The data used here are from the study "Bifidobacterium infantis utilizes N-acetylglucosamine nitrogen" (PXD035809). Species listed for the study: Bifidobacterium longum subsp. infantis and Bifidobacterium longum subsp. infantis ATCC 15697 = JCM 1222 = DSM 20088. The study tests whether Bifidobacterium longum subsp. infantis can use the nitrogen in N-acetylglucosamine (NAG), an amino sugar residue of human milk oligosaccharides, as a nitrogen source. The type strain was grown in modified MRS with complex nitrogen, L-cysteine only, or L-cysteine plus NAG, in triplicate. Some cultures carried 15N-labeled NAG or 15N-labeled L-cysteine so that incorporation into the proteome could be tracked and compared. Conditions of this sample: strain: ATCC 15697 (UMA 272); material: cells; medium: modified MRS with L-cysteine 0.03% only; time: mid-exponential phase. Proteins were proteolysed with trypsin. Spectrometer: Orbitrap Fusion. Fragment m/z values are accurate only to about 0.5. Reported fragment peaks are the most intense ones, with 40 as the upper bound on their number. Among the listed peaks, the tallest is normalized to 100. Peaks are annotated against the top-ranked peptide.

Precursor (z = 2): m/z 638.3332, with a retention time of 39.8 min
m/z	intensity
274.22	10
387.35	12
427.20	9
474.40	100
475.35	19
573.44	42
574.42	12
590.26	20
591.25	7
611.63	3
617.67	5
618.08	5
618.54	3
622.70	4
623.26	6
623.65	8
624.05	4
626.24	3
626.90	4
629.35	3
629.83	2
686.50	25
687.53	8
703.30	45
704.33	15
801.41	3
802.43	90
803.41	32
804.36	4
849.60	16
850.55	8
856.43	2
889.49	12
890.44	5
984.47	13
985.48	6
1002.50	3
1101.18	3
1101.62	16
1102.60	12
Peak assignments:
| m/z | ion |
|---|---|
| 274.22 | y2 |
| 387.35 | y3 |
| 474.40 | y4 |
| 573.44 | y5 |
| 686.50 | y6 |
| 849.60 | y7 |
| 427.20 | b4 |
| 590.26 | b5 |
| 703.30 | b6 |
| 802.43 | b7 |
| 889.49 | b8 |
| 1002.50 | b9 |
| 1101.62 | b10 |
| 984.47 | b9-H2O |
| 629.35 | p-H2O^2 |
| 475.35 | y4+i |
| 574.42 | y5+i |
| 591.25 | b5+i |
| 687.53 | y6+i |
| 704.33 | b6+i |
| 803.41 | b7+i |
| 850.55 | y7+i |
| 890.44 | b8+i |
| 1102.60 | b10+i |
ID: (-17.03)-QDAEYLVSLVR (high)
Mods: cyclisation to pyroglutamate on the N-terminus; Formula: C57H90N14O19; Theoretical neutral mass: 1274.6507 Da; Precursor mass error: +0.9 ppm; Explained intensity: 89%; Bond coverage: 7 of 10; Protein's organism: Bifidobacterium longum; Observed mass: 1274.652 Da